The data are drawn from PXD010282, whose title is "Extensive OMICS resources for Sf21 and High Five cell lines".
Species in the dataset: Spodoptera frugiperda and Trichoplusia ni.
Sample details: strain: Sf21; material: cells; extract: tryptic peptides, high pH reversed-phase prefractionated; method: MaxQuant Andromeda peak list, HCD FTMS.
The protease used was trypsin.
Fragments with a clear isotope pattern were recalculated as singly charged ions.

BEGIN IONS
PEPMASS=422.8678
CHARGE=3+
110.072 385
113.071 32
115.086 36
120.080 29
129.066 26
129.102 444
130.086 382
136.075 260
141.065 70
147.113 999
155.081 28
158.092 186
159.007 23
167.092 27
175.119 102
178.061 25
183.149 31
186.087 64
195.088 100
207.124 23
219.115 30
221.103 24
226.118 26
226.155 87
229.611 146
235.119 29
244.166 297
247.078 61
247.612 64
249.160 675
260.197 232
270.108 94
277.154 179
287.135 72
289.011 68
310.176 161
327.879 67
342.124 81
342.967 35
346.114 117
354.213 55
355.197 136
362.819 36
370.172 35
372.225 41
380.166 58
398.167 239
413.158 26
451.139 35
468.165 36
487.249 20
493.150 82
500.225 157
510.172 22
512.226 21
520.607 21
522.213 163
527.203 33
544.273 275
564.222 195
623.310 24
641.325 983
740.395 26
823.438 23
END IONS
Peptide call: NAGHM[Oxidation]VPGDQPK - firm, 99%
PTMs: oxidation on M5
Precursor error: -0.6 ppm
Bond coverage: 9 of 11
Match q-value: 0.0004
Observed mass: 1265.582 Da
Order taken from the database: N1-A2, G3-H4
Fragment assignments: 147.11 (y1), 244.17 (y2), 372.23 (y3), 487.25 (y4), 544.27 (y5), 641.33 (y6), 740.40 (y7), 186.09 (b2), 380.17 (b4), 527.20 (b5), 512.23 (b10^2), 129.10 (y1-18), 130.09 (y1-17), 226.16 (y2-18), 354.21 (y3-18), 355.20 (y3-17), 623.31 (y6-18), 510.17 (b5-17), 158.09 (a2), 129.07 (internal-AG), 155.08 (internal-PG), 167.09 (internal-GH-28), 195.09 (internal-GH), 226.12 (internal-QP), 270.11 (internal-PGD), 342.12 (internal-GHM[Oxidation]), 398.17 (internal-PGDQ), 413.16 (internal-AGHM[Oxidation]), 110.07 (immonium H)